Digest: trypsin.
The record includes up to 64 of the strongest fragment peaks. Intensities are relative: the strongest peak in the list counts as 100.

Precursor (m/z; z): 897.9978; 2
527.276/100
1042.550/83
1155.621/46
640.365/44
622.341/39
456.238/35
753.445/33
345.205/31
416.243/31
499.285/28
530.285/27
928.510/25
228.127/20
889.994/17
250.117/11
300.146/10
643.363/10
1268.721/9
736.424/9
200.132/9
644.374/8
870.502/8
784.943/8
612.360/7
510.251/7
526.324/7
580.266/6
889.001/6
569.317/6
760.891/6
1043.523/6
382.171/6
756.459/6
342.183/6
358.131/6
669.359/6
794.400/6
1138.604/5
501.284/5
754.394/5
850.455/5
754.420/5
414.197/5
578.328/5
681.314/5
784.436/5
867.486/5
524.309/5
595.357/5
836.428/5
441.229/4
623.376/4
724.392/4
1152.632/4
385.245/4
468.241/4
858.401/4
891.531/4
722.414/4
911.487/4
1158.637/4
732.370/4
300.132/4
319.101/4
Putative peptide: [Carbamidomethyl]-GIIDAILNGDILNAPTK
How sure: likely
Observed mass: 1793.981 Da
Matched peaks: y_4 = 416.243, b_4 = 456.238, a_5 = 499.285, b_5 = 527.276, y_5 = 530.285, y_11-H2O++ = 569.317, y_11++ = 578.328, b_6 = 640.365, b_7 = 753.445, y_7 = 756.459, y_15++ = 784.436, y_15++ iso1 = 784.943, b_8-NH3 = 850.455, b_8 = 867.486, prec-H2O++ = 889.001, y_9-NH3 = 911.487, y_9 = 928.510, y_10 = 1042.550, y_11-NH3 = 1138.604, b_11 = 1152.632, y_11 = 1155.621, y_12 = 1268.721